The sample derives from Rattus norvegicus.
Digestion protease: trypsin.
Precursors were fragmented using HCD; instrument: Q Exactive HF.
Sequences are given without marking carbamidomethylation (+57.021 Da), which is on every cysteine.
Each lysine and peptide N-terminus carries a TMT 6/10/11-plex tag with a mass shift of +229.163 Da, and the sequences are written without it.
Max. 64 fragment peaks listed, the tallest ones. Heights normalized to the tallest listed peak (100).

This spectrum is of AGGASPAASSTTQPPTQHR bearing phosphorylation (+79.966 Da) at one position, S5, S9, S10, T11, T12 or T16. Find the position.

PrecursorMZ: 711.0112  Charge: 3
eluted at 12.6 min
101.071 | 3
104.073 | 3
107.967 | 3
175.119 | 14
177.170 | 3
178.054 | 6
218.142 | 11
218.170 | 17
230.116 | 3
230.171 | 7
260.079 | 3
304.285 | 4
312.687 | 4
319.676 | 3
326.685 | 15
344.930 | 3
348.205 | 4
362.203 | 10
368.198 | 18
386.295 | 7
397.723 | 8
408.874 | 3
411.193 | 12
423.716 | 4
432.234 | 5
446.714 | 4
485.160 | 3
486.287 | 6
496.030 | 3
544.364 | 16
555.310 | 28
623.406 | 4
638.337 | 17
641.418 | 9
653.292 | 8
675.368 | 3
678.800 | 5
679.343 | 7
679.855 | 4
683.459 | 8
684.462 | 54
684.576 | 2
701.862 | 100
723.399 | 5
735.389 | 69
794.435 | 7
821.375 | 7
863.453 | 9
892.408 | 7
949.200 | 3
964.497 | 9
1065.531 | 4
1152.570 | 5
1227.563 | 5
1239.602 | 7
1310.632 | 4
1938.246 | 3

The assignment to S5 agrees with b(5) at 653.292, b(7) at 821.375 and y(11) at 1239.602, while the assignment to S9 does not. The site that agrees with b(5) at 653.292, b(7) at 821.375 and y(11) at 1239.602 is S5 and not S10. Ion(s) b(5) at 653.292, b(7) at 821.375 and y(11) at 1239.602: match for S5, no match for T11. So it is S5: AGGAS[Phospho]PAASSTTQPPTQHR.

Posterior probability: 99%
Interpreted peaks: immonium Q at 101.071, y(1) at 175.119, internal AAS at 230.116, cleaved tag at 230.171, y(5) 2+ at 319.676, y(6) 2+ at 368.198, y(7)-NH3 2+ at 423.716, y(7) 2+ at 432.234, b(4) at 486.287, b(5)-H3PO4 at 555.310, y(5) at 638.337, b(5) at 653.292, b(7)-H3PO4 at 723.399, y(6) at 735.389, b(8)-H3PO4 at 794.435, b(7) at 821.375, y(7) at 863.453, b(8) at 892.408, y(8) at 964.497, y(9) at 1065.531, y(10) at 1152.570, y(11) at 1239.602, y(12) at 1310.632